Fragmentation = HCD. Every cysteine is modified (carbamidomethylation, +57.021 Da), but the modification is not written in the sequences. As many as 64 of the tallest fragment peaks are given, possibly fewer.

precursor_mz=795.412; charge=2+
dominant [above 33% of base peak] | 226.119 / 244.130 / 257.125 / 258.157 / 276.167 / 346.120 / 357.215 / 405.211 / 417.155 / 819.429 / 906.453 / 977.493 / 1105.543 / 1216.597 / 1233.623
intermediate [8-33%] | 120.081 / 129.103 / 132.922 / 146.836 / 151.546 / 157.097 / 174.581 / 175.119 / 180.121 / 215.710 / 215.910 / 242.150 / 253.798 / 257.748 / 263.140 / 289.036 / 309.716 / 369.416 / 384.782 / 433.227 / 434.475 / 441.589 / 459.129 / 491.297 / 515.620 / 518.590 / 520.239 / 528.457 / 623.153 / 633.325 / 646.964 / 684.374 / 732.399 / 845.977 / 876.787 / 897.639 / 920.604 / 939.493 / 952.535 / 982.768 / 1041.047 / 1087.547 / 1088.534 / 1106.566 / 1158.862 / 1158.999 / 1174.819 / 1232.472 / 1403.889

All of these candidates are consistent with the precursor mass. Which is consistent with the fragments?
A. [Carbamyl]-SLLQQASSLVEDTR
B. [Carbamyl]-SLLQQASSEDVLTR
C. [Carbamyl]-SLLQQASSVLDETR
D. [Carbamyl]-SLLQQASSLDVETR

Answer: C, [Carbamyl]-SLLQQASSVLDETR. Ion types: b and y; matched: 12 for A, 11 for B, 14 for C and 12 for D.

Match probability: 99%
Ions assigned: y1 = 175.119, y2 = 276.167, y3 = 405.211, y4 = 520.239, y5 = 633.325, y6 = 732.399, y7 = 819.429, y8 = 906.453, y9 = 977.493, y10 = 1105.543, y11 = 1233.623, b2 = 244.130, b3 = 357.215, b6 = 684.374, y2-H2O = 258.157, y10-H2O = 1087.547, y10-NH3 = 1088.534, y11-NH3 = 1216.597, b2-H2O = 226.119, b9-H2O = 939.493, int. LQ = 242.150, int. QQ = 257.125